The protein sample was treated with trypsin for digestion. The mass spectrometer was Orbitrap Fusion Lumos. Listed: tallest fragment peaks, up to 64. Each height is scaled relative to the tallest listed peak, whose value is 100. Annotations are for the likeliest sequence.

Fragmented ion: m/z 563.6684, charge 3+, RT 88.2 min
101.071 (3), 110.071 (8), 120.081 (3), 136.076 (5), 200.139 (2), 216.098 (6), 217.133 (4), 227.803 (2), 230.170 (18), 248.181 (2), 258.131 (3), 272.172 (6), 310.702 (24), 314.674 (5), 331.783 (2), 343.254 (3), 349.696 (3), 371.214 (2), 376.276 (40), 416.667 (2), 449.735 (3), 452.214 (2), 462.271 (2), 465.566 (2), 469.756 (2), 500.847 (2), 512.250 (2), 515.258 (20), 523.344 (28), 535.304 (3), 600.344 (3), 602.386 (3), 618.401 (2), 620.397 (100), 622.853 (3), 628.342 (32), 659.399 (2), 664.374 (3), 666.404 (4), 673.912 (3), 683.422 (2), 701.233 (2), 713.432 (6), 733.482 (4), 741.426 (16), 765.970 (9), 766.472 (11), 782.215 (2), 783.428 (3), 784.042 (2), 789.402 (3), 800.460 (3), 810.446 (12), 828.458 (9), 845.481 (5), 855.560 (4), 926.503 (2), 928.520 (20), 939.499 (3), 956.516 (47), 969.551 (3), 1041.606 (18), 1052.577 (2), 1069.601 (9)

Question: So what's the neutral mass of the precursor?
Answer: 1687.983 Da, the result of (m/z minus 1.00728) times 3.

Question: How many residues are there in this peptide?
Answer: Peptide length = 12 residues.

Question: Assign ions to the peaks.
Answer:
mz,ion
376.276,y1 +K[+229.1629]
523.344,y2 +F
620.397,y3 +P
310.702,y3(2+)
733.482,y4 +L
515.258,b4
258.131,b4(2+)
628.342,b5 +L
314.674,b5(2+)
741.426,b6 +L
371.214,b6(2+)
828.458,b7 +S
956.516,b8 +Q
1069.601,b9 +L
535.304,b9(2+)
602.386,y3-H2O
810.446,b7-H2O
939.499,b8-NH3
469.756,b8-H2O(2+)
1052.577,b9-NH3
600.344,a5
713.432,a6
800.460,a7
928.520,a8
1041.606,a9
216.098,internal-SQ
101.071,Imm-Q
120.081,Imm-F
230.170,tag ion

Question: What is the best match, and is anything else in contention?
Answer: RTQELLSQLPFK[+229.1629] (99%)

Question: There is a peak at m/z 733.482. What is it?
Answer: mz=733.482; ion=y4; description=the last 4 residues (LPFK), charge 1+